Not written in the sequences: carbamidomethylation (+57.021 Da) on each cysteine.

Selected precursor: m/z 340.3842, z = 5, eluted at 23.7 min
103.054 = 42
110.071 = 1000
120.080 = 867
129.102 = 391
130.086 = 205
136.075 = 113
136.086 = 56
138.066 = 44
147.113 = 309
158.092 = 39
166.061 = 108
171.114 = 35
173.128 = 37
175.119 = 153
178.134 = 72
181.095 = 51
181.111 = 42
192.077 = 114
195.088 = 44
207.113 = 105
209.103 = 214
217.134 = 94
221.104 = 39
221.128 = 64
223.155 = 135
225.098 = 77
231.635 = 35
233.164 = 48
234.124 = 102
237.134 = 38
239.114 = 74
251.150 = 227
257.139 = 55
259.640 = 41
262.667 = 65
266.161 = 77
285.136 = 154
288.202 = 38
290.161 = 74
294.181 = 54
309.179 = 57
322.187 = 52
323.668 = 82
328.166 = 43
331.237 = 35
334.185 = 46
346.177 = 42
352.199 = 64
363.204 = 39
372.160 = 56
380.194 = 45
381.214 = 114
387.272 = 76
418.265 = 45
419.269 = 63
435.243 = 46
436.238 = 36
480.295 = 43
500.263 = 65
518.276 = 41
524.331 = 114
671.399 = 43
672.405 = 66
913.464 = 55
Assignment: AHLTHKPTFFHSFK
How sure: 99%
Mods: none
Molecular formula: C82H116N22O18
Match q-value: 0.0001
From protein: Transmembrane protein (TGME49_269690, S8F4H5)
Location: 75-88
Precursor neutral mass: 1696.885 Da
Stretches of unproven order: A1-H2, T4-P7, T8-F10
Fragment ions: 147.113 [y(1)] | 294.181 [y(2)] | 381.214 [y(3)] | 518.276 [y(4)] | 259.640 [y(4)++] | 913.464 [y(7)] | 209.103 [b(2)] | 322.187 [b(3)] | 129.102 [y(1)-H2O] | 130.086 [y(1)-NH3] | 363.204 [y(3)-H2O] | 500.263 [y(4)-H2O] | 181.111 [a(2)] | 221.104 [internal TH-H2O] | 223.155 [internal HL-CO] | 225.098 [internal HS] | 239.114 [internal TH] | 251.150 [internal HL] | 257.139 [internal FH-CO] | 266.161 [internal HK] | 285.136 [internal FH] | 328.166 [internal PTF-H2O] | 334.185 [internal HLT-H2O] | 346.177 [internal PTF] | 352.199 [internal HLT] | 480.295 [internal LTHK] | 110.071 [immonium H] | 120.080 [immonium F]

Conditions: This sample is of Toxoplasma gondii ME49 origin. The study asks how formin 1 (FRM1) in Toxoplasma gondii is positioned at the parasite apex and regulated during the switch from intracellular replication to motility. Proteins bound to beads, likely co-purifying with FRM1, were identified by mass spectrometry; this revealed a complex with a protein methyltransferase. Experimental condition: strain: ME49; extract: in-gel tryptic digest. Digested with trypsin. What were the spectra measured on? Orbitrap Eclipse.